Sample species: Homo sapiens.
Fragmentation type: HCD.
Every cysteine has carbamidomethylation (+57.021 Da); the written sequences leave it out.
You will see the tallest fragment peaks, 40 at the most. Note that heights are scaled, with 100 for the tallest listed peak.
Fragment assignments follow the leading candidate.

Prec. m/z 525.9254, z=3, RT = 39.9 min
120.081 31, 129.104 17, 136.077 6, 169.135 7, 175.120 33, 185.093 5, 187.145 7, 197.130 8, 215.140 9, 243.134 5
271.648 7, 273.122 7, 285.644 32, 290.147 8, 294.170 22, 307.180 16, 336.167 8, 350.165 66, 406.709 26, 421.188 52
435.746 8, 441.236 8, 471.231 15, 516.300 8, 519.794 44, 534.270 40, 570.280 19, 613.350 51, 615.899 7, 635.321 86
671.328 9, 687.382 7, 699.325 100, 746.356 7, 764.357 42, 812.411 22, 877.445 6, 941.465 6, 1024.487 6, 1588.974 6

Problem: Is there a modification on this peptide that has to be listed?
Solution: No, there is none to report.

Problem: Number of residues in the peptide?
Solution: 12 amino acid residues.

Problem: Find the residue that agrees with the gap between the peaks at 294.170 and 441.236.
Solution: For a gap of 147.066, the match is phenylalanine (F), with residue mass 147.068.

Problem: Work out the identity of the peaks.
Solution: 175.120 y1; 290.147 y2; 421.188 y3; 534.270 y4; 635.321 y5; 764.357 y6; 877.445 y7; 294.170 b2; 441.236 b3; 570.280 b4; 285.644 b4^2+; 699.325 b5; 350.165 b5^2+; 812.411 b6; 406.709 b6^2+; 941.465 b7; 471.231 b7^2+; 273.122 y2-NH3; 746.356 y6-H2O; 1024.487 b8-H2O; 671.328 a5; 187.145 internal TI-CO; 197.130 internal TI-H2O; 215.140 internal TI; 243.134 internal EL; 120.081 immonium F

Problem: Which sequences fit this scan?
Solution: RHFEELETIMDR [99%]